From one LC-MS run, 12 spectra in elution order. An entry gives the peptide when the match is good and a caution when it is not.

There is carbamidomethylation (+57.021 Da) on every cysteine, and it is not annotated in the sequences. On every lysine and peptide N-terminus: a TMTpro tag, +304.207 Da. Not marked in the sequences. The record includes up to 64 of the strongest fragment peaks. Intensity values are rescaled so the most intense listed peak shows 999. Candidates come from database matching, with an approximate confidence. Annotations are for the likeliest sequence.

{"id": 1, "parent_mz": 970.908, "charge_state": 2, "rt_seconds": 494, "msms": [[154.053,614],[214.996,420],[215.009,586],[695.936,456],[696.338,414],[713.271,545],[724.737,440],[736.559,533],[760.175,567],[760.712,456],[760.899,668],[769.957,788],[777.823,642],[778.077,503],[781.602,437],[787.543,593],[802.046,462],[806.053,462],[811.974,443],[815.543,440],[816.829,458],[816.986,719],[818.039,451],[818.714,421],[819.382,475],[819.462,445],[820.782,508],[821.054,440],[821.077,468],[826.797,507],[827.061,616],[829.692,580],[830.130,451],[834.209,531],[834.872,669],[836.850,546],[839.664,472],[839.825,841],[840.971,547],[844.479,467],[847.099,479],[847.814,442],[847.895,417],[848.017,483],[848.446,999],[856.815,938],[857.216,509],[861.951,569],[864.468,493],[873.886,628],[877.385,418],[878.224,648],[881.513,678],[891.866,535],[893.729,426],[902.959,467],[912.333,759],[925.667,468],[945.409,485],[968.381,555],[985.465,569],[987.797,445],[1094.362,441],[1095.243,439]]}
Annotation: no ion series assigned
Peptide candidates: no confident match
Measured neutral mass: 1939.801 Da

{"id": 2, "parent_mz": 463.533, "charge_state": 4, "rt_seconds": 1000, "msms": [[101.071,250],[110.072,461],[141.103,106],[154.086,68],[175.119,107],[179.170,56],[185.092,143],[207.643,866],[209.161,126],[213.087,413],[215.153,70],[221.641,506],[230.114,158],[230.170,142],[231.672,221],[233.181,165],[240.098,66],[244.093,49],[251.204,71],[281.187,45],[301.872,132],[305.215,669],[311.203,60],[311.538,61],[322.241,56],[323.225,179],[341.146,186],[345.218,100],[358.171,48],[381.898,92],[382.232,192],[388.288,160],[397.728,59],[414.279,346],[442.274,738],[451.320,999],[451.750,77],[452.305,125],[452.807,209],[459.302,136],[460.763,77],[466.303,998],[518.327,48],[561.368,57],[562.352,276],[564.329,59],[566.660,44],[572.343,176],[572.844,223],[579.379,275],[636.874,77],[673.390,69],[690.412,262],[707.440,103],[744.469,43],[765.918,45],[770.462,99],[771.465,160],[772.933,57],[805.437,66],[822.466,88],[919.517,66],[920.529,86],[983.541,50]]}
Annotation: no ion series assigned
Peptide candidates: unknown
Measured neutral mass: 1850.103 Da

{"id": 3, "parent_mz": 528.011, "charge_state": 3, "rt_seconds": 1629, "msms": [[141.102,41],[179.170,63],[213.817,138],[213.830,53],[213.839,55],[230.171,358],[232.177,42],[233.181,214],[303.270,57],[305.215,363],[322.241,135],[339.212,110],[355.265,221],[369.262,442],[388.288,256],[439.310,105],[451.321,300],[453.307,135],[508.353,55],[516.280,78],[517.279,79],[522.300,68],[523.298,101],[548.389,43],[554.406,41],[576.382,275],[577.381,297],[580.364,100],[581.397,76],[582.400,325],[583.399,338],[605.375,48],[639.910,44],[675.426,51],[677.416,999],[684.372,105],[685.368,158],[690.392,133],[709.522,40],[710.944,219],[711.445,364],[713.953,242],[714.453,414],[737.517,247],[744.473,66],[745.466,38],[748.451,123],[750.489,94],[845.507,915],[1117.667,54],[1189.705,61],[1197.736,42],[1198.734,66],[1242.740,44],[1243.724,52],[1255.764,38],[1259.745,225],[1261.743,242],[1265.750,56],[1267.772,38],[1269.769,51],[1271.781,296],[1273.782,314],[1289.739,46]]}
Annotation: no ion series assigned
Peptide candidates: no peptide assigned
Measured neutral mass: 1581.011 Da

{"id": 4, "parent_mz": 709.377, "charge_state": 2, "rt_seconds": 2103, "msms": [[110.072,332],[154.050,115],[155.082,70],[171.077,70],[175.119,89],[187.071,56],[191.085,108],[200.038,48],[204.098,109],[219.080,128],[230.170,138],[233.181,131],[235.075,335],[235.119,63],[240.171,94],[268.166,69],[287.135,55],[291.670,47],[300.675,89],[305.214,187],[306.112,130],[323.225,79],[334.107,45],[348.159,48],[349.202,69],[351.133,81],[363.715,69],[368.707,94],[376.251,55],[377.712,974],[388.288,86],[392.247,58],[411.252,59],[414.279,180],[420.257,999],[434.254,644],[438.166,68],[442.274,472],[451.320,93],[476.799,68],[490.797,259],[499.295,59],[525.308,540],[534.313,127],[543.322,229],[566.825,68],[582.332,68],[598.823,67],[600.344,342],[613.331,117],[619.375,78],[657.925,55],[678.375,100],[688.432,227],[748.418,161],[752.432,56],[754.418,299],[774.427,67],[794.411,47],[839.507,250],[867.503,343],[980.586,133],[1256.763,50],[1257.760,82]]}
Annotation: no ion series assigned
Peptide candidates: no reliable match
Measured neutral mass: 1416.739 Da

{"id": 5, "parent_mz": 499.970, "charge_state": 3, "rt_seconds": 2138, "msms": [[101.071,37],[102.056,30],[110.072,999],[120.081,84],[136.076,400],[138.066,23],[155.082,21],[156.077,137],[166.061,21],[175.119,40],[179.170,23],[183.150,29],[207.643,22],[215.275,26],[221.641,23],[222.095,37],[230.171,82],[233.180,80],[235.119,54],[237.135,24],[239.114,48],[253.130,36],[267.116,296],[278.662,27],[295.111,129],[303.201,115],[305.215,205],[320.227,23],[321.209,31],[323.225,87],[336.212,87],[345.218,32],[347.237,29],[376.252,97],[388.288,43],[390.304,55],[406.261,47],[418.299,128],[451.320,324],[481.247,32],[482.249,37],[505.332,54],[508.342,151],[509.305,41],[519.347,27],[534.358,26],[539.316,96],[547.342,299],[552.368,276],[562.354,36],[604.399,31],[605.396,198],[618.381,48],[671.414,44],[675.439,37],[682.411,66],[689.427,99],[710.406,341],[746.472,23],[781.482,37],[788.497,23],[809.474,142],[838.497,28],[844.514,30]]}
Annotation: 451.320 is y1, 552.368 is y2, 689.427 is y3, 345.218 is y3^2, 788.497 is y4, 418.299 is b1, 547.342 is b2, 710.406 is b3, 809.474 is b4, 534.358 is y2-H2O, 671.414 is y3-H2O, 336.212 is y3-H2O^2, 390.304 is a1, 519.347 is a2, 682.411 is a3, 781.482 is a4, 237.135 is internal-VH, 239.114 is internal-HT, 102.056 is imm E, 110.072 is imm H, 136.076 is imm Y, 305.215 is cleaved tag
Peptide candidates:
1. IEYVHTK [probable]
Share of listed intensity explained: 59% | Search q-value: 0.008 | Measured neutral mass: 1496.888 Da

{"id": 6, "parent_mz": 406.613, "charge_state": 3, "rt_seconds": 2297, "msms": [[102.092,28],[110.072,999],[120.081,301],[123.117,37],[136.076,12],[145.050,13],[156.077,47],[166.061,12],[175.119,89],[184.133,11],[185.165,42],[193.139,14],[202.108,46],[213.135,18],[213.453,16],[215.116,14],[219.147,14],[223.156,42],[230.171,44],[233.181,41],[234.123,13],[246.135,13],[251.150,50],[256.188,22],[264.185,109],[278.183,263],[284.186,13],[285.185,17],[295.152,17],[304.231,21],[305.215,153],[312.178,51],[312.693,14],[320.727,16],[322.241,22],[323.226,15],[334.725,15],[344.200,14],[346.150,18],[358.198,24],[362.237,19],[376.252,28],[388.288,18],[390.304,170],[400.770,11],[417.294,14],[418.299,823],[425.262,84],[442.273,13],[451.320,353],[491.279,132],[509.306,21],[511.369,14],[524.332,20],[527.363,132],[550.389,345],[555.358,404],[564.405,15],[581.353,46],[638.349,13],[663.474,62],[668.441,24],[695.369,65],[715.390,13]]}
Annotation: no ion series assigned
Peptide candidates: unassigned
Measured neutral mass: 1216.817 Da

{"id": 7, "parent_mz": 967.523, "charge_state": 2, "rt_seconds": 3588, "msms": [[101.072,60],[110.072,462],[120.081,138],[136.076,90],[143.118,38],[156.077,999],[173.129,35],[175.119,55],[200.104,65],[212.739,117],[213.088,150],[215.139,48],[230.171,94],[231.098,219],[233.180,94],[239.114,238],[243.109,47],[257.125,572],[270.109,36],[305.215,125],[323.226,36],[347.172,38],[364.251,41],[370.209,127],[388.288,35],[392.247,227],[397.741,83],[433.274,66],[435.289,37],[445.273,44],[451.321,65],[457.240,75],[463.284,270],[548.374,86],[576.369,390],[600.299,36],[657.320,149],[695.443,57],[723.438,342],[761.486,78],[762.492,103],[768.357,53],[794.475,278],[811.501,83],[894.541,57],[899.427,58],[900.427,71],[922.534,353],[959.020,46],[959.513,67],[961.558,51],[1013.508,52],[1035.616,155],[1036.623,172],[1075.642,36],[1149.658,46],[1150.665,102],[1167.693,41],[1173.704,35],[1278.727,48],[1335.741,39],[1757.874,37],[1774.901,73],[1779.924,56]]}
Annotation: no ion series assigned
Peptide candidates: unidentified
Measured neutral mass: 1933.031 Da

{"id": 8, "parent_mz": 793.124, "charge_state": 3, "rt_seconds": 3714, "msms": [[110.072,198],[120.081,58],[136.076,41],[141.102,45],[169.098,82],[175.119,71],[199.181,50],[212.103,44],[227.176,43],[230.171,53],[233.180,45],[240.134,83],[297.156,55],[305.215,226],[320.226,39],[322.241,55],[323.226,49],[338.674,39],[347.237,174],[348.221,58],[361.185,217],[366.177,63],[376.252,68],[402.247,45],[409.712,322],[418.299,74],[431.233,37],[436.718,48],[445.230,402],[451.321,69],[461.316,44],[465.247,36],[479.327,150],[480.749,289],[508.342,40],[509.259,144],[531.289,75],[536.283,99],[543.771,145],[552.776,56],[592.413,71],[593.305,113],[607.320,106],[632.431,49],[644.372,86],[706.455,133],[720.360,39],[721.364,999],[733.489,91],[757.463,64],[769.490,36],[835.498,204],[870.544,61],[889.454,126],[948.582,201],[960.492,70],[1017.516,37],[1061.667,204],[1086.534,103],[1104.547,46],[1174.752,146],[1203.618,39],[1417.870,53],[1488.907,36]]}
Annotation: no ion series assigned
Peptide candidates: unassigned
Measured neutral mass: 2376.350 Da

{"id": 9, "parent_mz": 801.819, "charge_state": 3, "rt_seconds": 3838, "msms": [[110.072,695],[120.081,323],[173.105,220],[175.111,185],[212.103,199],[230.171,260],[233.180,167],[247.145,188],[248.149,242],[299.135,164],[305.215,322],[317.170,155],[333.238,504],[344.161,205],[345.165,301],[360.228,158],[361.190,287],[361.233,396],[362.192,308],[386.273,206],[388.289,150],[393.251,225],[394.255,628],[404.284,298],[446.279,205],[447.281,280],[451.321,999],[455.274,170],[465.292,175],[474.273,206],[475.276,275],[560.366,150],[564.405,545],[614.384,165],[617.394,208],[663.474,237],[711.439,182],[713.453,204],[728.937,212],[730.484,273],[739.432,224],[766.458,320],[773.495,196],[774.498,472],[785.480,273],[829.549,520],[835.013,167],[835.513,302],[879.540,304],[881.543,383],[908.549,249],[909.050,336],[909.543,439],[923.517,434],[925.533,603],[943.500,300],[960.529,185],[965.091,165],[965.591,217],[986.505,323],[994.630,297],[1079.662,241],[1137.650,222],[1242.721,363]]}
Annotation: no ion series assigned
Peptide candidates: no confident match
Measured neutral mass: 2402.435 Da

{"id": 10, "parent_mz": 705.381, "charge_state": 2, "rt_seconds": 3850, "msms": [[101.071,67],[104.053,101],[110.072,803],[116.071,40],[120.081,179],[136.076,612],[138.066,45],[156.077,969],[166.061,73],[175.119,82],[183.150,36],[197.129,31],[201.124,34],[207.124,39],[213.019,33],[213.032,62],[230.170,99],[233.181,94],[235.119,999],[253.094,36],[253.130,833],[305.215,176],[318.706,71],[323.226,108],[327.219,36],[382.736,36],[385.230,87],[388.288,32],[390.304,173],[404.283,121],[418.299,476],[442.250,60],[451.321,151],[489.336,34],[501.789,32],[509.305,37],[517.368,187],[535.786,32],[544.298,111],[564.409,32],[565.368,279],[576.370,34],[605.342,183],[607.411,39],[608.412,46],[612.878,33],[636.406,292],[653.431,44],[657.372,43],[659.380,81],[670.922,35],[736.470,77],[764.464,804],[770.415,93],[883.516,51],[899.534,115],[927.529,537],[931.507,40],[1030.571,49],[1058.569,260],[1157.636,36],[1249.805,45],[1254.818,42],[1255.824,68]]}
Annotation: no ion series assigned
Peptide candidates: unknown
Measured neutral mass: 1408.747 Da

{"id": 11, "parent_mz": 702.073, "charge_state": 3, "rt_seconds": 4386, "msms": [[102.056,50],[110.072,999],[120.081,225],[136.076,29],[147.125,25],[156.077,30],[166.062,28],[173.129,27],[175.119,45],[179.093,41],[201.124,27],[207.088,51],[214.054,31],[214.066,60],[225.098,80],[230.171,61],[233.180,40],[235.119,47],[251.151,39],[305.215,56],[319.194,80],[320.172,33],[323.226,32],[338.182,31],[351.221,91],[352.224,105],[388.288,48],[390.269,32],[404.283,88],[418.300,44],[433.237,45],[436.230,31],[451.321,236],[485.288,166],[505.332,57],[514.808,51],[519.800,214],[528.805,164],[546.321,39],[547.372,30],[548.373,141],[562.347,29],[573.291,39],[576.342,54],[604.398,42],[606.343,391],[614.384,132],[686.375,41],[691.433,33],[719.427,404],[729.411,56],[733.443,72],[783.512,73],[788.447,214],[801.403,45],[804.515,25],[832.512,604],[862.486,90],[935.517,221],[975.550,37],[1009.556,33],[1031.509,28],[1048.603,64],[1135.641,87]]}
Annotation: 451.321 is y1, 614.384 is y2, 788.447 is y4, 935.517 is y5, 1048.603 is y6, 1135.641 is y7, 404.283 is b1, 606.343 is b3, 719.427 is b4, 832.512 is b5, 485.288 is b6^2, 528.805 is b7^2, 519.800 is b7-H2O^2, 576.342 is b8-H2O^2, 691.433 is a4, 804.515 is a5, 173.129 is internal-SI-CO, 201.124 is internal-SI, 207.088 is internal-HS-H2O, 225.098 is internal-HS, 251.151 is internal-LH, 320.172 is internal-LHS-H2O, 338.182 is internal-LHS, 110.072 is imm H, 120.081 is imm F, 136.076 is imm Y, 305.215 is cleaved tag
Peptide candidates:
1. VSDILHSIFSSYK [secure]
Share of listed intensity explained: 72% | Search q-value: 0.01 | Taxon: Homo sapiens | Measured neutral mass: 2103.197 Da

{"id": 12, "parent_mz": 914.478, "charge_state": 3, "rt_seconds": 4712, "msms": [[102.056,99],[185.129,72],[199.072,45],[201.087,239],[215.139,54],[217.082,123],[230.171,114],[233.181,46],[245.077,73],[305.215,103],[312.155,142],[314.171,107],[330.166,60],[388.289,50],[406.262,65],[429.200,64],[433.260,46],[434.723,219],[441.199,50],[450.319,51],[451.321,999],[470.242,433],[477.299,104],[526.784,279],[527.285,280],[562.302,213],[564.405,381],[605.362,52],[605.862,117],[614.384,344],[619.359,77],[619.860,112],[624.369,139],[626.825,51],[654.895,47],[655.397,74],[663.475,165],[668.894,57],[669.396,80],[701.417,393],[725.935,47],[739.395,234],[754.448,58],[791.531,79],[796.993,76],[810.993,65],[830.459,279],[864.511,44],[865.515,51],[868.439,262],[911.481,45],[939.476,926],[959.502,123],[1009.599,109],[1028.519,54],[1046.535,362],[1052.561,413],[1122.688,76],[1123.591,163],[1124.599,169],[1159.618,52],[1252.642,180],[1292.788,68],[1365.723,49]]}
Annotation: no ion series assigned
Peptide candidates: unidentified
Measured neutral mass: 2740.412 Da

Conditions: The specimen is from Homo sapiens. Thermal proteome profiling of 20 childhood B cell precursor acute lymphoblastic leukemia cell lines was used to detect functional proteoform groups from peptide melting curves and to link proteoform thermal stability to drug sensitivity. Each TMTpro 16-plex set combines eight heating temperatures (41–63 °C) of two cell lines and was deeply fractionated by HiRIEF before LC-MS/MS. Sample details: material: cells; health: childhood B cell precursor acute lymphoblastic leukemia; extract: soluble protein after heat treatment; fraction: 55. Enzymatic digestion was performed using trypsin. Fragment spectra were generated by HCD and measured on Q Exactive HF.